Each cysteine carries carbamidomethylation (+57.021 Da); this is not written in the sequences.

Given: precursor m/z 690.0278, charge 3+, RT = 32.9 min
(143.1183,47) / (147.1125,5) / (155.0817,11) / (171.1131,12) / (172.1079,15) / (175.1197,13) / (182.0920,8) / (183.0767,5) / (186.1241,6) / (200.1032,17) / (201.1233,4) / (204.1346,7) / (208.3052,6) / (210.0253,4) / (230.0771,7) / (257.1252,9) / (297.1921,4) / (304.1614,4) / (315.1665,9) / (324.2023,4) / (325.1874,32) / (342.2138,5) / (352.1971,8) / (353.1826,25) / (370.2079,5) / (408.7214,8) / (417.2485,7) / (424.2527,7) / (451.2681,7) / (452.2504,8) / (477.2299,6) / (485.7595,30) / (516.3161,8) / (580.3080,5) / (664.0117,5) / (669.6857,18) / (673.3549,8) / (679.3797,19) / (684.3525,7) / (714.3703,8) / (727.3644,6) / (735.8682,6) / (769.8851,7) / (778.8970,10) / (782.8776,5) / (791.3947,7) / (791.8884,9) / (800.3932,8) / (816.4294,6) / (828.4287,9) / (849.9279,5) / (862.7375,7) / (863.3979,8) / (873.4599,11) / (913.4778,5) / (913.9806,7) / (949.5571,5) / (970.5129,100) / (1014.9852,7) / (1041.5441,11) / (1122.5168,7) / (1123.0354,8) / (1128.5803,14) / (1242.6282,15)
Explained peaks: 175.1197: y1 +R, 304.1614: y2 +E, 417.2485: y3 +I, 516.3161: y4 +V, 679.3797: y5 +Y, 816.4294: y6 +H, 408.7214: y6^2+, 873.4599: y7 +G, 970.5129: y8 +P, 485.7595: y8^2+, 1041.5441: y9 +A, 1128.5803: y10 +S, 1242.6282: y11 +N, 735.8682: y13^2+ +GK(carb), 800.3932: y14^2+ +E, 849.9279: y15^2+ +V, 200.1032: b2 +QA, 257.1252: b3 +G, 370.2079: b4 +L, 727.3644: y13-17^2+, 791.3947: y14-18^2+, 791.8884: y14-17^2+, 182.0920: b2-18, 183.0767: b2-17, 352.1971: b4-18, 353.1826: b4-17, 451.2681: b5-18, 452.2504: b5-17, 580.3080: b6-18, 172.1079: a2, 342.2138: a4, 684.3525: precursor-17^3+, 143.1183: int GL-28, 155.0817: int PG, 171.1131: int GL
Suggested sequence: QAGLVEGK(carb)NSAPGHYVIER, probability 0.90
Elemental formula: C89H142N28O29; Monoisotopic mass: 2067.0498 Da; Precursor error: +5.7 ppm; Share of listed intensity explained: 68%; Bonds covered: 16 of 18; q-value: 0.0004; Residues whose order the peaks leave open: Q1-A2, G7-K8

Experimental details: In terms of species, the sample is from Burkholderia sp. H5.7(2011). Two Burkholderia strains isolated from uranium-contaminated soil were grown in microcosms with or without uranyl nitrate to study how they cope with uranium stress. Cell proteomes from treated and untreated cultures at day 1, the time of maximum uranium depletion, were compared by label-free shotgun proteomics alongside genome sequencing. Experimental condition: strain: SRS-46; genome: SAMN08567954; material: cells; treatment: uranyl nitrate; dose: 1000 µM uranium; time: 1 day; medium: 4 M medium with 0.04% yeast extract. Protein digestion was performed with trypsin. Note that the instrument was Q Exactive.